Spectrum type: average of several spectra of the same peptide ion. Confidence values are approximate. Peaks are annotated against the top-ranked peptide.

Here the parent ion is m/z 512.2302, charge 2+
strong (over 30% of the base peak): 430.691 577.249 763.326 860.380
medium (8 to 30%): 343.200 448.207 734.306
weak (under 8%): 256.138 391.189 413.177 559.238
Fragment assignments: [(391.189, "y3"), (448.207, "y4"), (577.249, "y5"), (763.326, "y6"), (860.380, "y7"), (430.691, "y7 2+"), (734.306, "b6"), (559.238, "y5-H2O"), (413.177, "int PWE")]
Sequences that fit:
* YPWEGTDR (99%)
PTMs: none
Intensity explained: 92%

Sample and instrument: This one is from Zea mays. These are CID spectra.